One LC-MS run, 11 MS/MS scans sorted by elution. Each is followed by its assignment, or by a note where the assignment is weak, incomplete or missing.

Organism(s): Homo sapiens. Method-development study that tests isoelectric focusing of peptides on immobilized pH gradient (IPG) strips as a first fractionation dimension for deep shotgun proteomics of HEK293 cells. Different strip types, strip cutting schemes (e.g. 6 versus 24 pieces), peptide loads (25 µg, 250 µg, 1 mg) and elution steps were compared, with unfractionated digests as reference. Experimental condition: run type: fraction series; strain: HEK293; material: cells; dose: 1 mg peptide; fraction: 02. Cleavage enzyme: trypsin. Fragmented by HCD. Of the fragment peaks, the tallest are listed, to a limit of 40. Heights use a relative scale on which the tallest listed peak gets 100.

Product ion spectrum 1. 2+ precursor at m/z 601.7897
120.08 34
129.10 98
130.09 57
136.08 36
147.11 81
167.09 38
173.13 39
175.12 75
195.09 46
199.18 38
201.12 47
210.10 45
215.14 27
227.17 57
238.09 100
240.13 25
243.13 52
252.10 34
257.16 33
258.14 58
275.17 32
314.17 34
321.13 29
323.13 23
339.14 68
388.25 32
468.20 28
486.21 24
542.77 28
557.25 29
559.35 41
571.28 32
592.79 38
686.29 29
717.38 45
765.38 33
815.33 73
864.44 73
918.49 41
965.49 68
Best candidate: (+43.01)-GHTFAEELQK
Conf.: secure
Molecular formula: C52H79N15O18 | Theoretical neutral mass: 1201.5728 Da | Residues whose order the peaks leave open: G1-H2
Annotated peaks:
imm F: 120.08
y1-H2O: 129.10
y1-NH3: 130.09
y1: 147.11
a2: 210.10
EL-CO internal: 215.14
b2: 238.09
EL internal: 243.13
y2-H2O: 257.16
y2-NH3: 258.14
y2: 275.17
b3-H2O: 321.13
b3: 339.14
y3: 388.25
b4-H2O: 468.20
b4: 486.21
y9-H2O²⁺: 542.77
b5: 557.25
parent-H2O²⁺: 592.79
b6: 686.29
y6: 717.38
b7: 815.33
y7: 864.44
y8: 965.49

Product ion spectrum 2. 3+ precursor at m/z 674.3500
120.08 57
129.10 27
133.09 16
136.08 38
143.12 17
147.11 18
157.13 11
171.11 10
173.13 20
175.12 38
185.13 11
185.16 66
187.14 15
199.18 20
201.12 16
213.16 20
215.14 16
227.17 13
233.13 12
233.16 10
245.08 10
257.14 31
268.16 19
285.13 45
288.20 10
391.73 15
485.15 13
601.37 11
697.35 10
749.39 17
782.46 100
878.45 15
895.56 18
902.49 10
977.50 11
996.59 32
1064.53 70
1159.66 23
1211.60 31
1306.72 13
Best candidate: VIQDEEFYTLPFHLIR picked at isotope +1
Conf.: uncertain
Other candidates: VIQ(+0.98)DEEFYTLPFHLIR (outside chance)
The extra dalton could be deamidation or an isotope peak.
Annotated peaks under the best match:
imm F: 120.08
imm Y: 136.08
y1: 175.12
a2: 185.16
TL-CO internal: 187.14
LI-CO internal: 199.18
b2: 213.16
TL internal: 215.14
LI internal: 227.17
DE internal: 245.08
FH-CO internal: 257.14
FH internal: 285.13
y2: 288.20
y6²⁺: 391.73
y6: 782.46
y8: 996.59
y9: 1159.66
y10: 1306.72

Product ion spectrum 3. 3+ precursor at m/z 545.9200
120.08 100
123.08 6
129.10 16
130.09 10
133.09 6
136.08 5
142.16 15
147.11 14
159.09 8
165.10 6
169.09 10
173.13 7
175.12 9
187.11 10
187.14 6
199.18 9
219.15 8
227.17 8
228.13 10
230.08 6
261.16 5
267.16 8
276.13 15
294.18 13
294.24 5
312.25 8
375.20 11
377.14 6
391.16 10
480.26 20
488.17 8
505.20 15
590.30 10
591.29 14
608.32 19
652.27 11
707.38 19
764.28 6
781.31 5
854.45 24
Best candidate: FQDNFEFVQWFK picked at isotope +1
Conf.: probable
Molecular formula: C81H103N17O20 | Theoretical neutral mass: 1633.7565 Da | Residues whose order the peaks leave open: F1-Q2
Annotated peaks:
imm F: 120.08
y1-H2O: 129.10
y1-NH3: 130.09
y1: 147.11
imm W: 159.09
VQ internal: 228.13
DN internal: 230.08
b2: 276.13
y2: 294.18
FVQ internal: 375.20
DNF internal: 377.14
b3: 391.16
y3: 480.26
b4-NH3: 488.17
b4: 505.20
y4-H2O: 590.30
y4-NH3: 591.29
y4: 608.32
b5: 652.27
y5: 707.38
b6-NH3: 764.28
b6: 781.31
y6: 854.45

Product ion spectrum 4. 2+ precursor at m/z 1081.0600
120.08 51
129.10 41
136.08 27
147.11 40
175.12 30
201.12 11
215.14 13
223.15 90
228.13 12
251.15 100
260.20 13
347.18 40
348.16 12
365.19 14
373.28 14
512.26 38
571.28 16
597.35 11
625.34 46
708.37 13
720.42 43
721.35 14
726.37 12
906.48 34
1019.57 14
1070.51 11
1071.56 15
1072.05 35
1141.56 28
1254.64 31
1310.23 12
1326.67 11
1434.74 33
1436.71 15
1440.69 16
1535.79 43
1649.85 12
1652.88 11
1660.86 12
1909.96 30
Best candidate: HLNFLTSEQALADFAELIK picked at isotope +1
Conf.: probable
Molecular formula: C99H154N24O30 | Theoretical neutral mass: 2159.1263 Da | Residues whose order the peaks leave open: H1-L2, S7-Q9, A12-D13, F14-E16
Annotated peaks:
imm F: 120.08
y1-H2O: 129.10
y1: 147.11
LT internal: 215.14
a2: 223.15
LN internal: 228.13
b2: 251.15
y2: 260.20
b3-H2O: 347.18
b3-NH3: 348.16
b3: 365.19
y3: 373.28
b4: 512.26
b10²⁺: 571.28
a5: 597.35
b5: 625.34
b6-H2O: 708.37
y6: 720.42
b6: 726.37
y8: 906.48
y9: 1019.57
b9: 1070.51
parent-H2O²⁺: 1071.56
parent-NH3²⁺: 1072.05
b10: 1141.56
b11: 1254.64
y13: 1434.74
b13: 1440.69
y14: 1535.79
y17: 1909.96

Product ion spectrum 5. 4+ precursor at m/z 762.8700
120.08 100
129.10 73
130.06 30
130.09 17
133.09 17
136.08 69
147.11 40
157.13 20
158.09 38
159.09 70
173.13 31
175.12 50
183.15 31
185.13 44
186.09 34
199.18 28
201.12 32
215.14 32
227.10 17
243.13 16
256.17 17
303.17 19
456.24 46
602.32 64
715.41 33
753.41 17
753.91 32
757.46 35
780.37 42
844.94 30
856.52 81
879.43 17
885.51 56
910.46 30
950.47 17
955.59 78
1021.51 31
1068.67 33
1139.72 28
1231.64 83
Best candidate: NAATEDLWESLENASGKPIAAVMNTWTK picked at isotope +1
Conf.: probable
Molecular formula: C133H207N35O45S | Theoretical neutral mass: 3046.4706 Da | Residues whose order the peaks leave open: N1-A2, A3-E12, N13-K17, P18-I19, M23-T27
Annotated peaks:
y1-H2O: 129.10
y1-NH3: 130.09
y1: 147.11
a2: 158.09
imm W: 159.09
b2: 186.09
IAA internal: 256.17
y6: 780.37
y16²⁺: 844.94
y7: 879.43
y8: 950.47
y9: 1021.51
y11: 1231.64

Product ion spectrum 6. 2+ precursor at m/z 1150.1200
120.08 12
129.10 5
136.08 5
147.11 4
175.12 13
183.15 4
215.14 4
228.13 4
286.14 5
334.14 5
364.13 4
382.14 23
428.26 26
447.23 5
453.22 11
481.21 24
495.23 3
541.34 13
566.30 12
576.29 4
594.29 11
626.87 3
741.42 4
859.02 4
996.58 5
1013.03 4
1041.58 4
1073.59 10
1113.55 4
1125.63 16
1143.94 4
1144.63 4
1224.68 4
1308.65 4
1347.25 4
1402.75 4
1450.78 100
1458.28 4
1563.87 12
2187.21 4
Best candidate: (+42.01)-TKFSMVLPEVEAALAEIPGVR
Conf.: probable
Molecular formula: C104H171N25O31S | Theoretical neutral mass: 2298.2294 Da | Residues whose order the peaks leave open: T1-V6, P8-E11, A12-L14, A15-E16, P18-V20
Annotated peaks:
imm F: 120.08
y1: 175.12
y4: 428.26
y5: 541.34
y7: 741.42
y10: 996.58
y14: 1450.78
y15: 1563.87

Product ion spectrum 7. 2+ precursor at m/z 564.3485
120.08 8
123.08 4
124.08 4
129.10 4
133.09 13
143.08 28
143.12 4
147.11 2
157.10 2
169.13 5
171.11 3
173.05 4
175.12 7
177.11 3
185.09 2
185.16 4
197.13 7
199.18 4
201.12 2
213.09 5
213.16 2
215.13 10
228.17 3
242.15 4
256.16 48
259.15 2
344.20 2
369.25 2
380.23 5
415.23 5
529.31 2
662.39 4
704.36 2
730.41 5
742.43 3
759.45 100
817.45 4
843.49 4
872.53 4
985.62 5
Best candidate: (+43.01)-VLIPVFALGR
Conf.: secure
Molecular formula: C54H90N14O12 | Theoretical neutral mass: 1126.6863 Da | Residues whose order the peaks leave open: V5-G9
Annotated peaks:
imm F: 120.08
b1: 143.08
LG-CO internal: 143.12
PV-CO internal: 169.13
LG internal: 171.11
y1: 175.12
PV internal: 197.13
a2: 228.17
ALG internal: 242.15
b2: 256.16
PVF internal: 344.20
b3: 369.25
y7²⁺: 380.23
PVFA internal: 415.23
y6: 662.39
y7: 759.45
y8: 872.53
y9: 985.62

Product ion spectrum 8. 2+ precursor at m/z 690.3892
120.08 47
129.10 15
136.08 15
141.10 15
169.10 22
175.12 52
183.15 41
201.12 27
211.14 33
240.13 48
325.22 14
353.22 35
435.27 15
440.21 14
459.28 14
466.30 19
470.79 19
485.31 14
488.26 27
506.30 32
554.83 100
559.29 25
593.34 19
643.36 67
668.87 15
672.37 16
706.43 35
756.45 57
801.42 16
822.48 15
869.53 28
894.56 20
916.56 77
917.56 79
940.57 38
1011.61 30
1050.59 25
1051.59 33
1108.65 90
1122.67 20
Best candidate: (+43.01)-DIPAAILHAFLR
Conf.: secure
Molecular formula: C64H102N18O16 | Theoretical neutral mass: 1378.7721 Da | Residues whose order the peaks leave open: D1-I2, F10-L11
Annotated peaks:
imm F: 120.08
PA-CO internal: 141.10
PA internal: 169.10
y1: 175.12
IP-CO internal: 183.15
IP internal: 211.14
PAA internal: 240.13
IPAA internal: 353.22
y3: 435.27
b4: 440.21
PAAIL internal: 466.30
y8²⁺: 470.79
y4: 506.30
y10²⁺: 554.83
y5: 643.36
y6: 756.45
y7: 869.53
y8: 940.57
y9: 1011.61
y10: 1108.65

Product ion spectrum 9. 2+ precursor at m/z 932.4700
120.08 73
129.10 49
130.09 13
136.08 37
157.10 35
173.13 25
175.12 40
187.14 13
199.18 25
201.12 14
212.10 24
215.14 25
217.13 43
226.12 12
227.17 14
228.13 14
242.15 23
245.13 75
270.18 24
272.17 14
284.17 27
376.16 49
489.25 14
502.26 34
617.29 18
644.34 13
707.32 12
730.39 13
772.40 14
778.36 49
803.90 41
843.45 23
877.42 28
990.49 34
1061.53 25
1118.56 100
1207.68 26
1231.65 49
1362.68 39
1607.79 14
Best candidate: (+43.01)-LTPFMLGALVAMYEHK
Conf.: secure
Molecular formula: C86H134N20O22S2 | Theoretical neutral mass: 1862.9423 Da | Residues whose order the peaks leave open: P3-F4, M12-E14, H15-K16
Annotated peaks:
imm F: 120.08
a1: 129.10
y1-NH3: 130.09
imm Y: 136.08
b1: 157.10
PF-CO internal: 217.13
LGA internal: 242.15
PF internal: 245.13
y2: 284.17
PFM internal: 376.16
PFML internal: 489.25
b4: 502.26
y5: 707.32
y6: 778.36
y14²⁺: 803.90
y7: 877.42
y8: 990.49
y9: 1061.53
y10: 1118.56
y11: 1231.65
y12: 1362.68

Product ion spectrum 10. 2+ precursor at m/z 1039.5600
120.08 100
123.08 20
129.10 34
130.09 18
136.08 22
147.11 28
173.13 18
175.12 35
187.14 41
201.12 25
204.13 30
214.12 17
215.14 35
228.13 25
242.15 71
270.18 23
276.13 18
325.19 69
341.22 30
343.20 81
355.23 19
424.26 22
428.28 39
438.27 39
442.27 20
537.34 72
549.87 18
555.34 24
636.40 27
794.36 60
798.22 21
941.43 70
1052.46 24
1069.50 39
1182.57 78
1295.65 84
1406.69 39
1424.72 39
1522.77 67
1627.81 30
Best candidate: TLAGLVVQLLQFQEDAFGK picked at isotope +1
Conf.: probable
Molecular formula: C96H153N23O28 | Theoretical neutral mass: 2076.1255 Da | Residues whose order the peaks leave open: T1-L2, A3-G4, L5-V6, V7-Q8, Q13-F17
Annotated peaks:
imm F: 120.08
y1-H2O: 129.10
y1-NH3: 130.09
y1: 147.11
a2: 187.14
y2: 204.13
b2: 215.14
VQ internal: 228.13
QL internal: 242.15
GLV internal: 270.18
QF internal: 276.13
b4-H2O: 325.19
VQL internal: 341.22
b4: 343.20
QLL internal: 355.23
b5-H2O: 438.27
b6-H2O: 537.34
b6: 555.34
b7-H2O: 636.40
y7: 794.36
y8: 941.43
y9-NH3: 1052.46
y9: 1069.50
y10: 1182.57
y11: 1295.65
y12-NH3: 1406.69
y13: 1522.77

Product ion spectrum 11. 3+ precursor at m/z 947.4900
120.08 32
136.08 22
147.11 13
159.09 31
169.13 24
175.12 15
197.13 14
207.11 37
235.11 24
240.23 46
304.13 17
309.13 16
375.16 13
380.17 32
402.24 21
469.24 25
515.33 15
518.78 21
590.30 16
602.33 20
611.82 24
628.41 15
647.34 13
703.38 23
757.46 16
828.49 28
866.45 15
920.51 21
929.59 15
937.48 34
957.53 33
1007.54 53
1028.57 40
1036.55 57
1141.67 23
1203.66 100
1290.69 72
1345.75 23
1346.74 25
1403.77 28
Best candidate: SFSATALN(+0.98)MLESALLSPVSSMESLLLK
Conf.: favoured
Other candidates: SFSATALNMLESALLSPVSSMESLLLK picked at isotope +1 (outside chance)
The extra dalton could be deamidation or an isotope peak.
Annotated peaks under the best match:
imm F: 120.08
y1: 147.11
a2: 207.11
b2: 235.11
b3-H2O: 304.13
b4-H2O: 375.16
y11²⁺: 602.33
y8: 920.51
y9: 1007.54
y11: 1203.66
y12: 1290.69
y13: 1403.77